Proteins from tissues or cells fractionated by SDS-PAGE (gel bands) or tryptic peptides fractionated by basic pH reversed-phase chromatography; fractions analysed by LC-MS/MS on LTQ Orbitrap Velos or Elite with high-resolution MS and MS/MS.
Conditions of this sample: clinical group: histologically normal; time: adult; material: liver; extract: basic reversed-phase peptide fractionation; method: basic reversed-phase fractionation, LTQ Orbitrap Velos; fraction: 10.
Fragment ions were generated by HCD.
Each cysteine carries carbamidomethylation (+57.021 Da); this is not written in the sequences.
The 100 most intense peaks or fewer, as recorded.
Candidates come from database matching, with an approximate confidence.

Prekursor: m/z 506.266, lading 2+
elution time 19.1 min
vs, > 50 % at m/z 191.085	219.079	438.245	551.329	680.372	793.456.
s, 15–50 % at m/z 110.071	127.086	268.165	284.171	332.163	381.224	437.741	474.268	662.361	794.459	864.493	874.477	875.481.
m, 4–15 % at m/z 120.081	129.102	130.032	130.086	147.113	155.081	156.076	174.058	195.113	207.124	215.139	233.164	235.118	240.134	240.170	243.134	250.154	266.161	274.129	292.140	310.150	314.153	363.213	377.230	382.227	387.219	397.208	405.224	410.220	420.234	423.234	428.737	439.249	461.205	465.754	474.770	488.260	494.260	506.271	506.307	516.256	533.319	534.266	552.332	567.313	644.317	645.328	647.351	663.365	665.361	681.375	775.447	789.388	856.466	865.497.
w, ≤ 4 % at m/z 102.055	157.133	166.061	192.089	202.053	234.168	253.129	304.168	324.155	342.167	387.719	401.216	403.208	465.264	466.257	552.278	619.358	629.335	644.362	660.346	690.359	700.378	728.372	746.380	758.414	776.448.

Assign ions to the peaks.
147.113 (y1), 284.171 (y2), 381.224 (y3), 438.245 (y4), 551.329 (y5), 680.372 (y6), 793.456 (y7), 864.493 (y8), 219.079 (b2), 332.163 (b3), 461.205 (b4), 129.102 (y1-H2O), 130.086 (y1-NH3), 266.161 (y2-H2O), 363.213 (y3-H2O), 420.234 (y4-H2O), 662.361 (y6-H2O), 775.447 (y7-H2O), 155.081 (b2-CH4SO), 268.165 (b3-CH4SO), 314.153 (b3-H2O), 397.208 (b4-CH4SO), 567.313 (b6-CH4SO), 191.085 (a2), 304.168 (a3), 474.268 (prec-CH4SO 2+), 207.124 (int PH-CO), 215.139 (int LE-CO), 235.118 (int PH), 243.134 (int LE), 292.140 (int GPH), 405.224 (int LGPH), 102.055 (immonium E), 110.071 (immonium H), 192.089 (a2 13C), 382.227 (y3 13C), 439.249 (y4 13C), 474.770 (prec-CH4SO 2+ 13C), 552.332 (y5 13C), 663.365 (y6-H2O 13C), 681.375 (y6 13C), 776.448 (y7-H2O 13C), 794.459 (y7 13C), 865.497 (y8 13C)

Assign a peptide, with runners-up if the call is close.
M[Oxidation]ALELGPHK 99%

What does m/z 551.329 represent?
The ion y5 gives the peak at m/z 551.329; it corresponds to the last 5 residues (LGPHK), charge 1+.